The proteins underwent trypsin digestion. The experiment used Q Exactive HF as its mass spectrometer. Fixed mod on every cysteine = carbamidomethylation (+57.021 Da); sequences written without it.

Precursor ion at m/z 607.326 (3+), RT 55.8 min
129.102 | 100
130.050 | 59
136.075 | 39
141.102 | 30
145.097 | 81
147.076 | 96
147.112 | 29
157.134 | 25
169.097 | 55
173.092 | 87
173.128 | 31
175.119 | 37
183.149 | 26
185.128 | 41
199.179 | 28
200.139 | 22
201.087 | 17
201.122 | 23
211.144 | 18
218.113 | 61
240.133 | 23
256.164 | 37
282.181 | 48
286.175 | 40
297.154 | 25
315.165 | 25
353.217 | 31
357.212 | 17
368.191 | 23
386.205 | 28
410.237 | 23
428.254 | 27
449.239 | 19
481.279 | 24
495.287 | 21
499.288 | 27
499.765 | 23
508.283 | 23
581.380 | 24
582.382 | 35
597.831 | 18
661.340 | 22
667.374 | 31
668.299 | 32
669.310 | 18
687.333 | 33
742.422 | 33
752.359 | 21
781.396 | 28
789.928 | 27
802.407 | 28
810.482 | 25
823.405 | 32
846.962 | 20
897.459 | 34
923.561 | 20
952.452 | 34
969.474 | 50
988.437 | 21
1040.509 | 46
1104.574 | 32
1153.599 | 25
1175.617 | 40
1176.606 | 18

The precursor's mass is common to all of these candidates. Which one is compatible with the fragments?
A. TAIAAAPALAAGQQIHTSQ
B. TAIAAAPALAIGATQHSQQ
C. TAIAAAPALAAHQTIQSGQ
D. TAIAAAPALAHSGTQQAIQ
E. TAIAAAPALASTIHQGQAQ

E
Ion types: b and y; matched: 11 for A, 11 for B, 11 for C, 11 for D and 14 for E.

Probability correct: 99%
Labelled peaks: y1+ (147.08), b2+ (173.09), a2+ (145.10), y2+ (218.11), y1-NH3+ (130.05), y9+ (969.47), PAL internal (282.18), y10+ (1040.51), b3+ (286.18), AIA internal (256.16), y9-NH3+ (952.45), y6+ (668.30), b8+ (667.37), APAL internal (353.22), y7+ (781.40), b6+ (499.29), b5+ (428.25), y11+ (1153.60), b6-H2O+ (481.28), AAP internal (240.13), b5-H2O+ (410.24), y13++ (661.34), b4+ (357.21), y2-NH3+ (201.09)